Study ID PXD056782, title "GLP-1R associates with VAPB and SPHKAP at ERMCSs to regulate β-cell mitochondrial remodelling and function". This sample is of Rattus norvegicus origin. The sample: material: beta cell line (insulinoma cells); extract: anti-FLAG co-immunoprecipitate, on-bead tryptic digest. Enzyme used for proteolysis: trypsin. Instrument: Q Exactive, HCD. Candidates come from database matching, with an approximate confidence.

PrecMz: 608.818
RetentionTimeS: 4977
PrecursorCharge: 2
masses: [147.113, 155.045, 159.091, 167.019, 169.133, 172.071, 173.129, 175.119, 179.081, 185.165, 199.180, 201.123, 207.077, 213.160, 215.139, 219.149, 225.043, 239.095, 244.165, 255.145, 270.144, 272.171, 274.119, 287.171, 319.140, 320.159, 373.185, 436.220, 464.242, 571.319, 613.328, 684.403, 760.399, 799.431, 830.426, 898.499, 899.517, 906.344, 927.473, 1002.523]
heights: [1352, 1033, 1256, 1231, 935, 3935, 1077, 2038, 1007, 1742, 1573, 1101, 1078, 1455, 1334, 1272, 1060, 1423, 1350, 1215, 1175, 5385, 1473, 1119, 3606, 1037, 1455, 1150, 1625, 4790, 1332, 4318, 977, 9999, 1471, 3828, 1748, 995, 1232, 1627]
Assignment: GNFVDLGLEPR [0.99]
Elemental formula: C54H85N15O17
Calculated monoisotopic mass: 1215.6248 Da
Intensity explained: 51%
Backbone bonds with an ion: 7 of 10
Taxon: Rattus norvegicus
Peak assignments:
mz,ion
155.045,b2-NH3
172.071,b2
175.119,y1
255.145,y2-NH3
272.171,y2
319.140,b3
571.319,y5
684.403,y6
799.431,y7
898.499,y8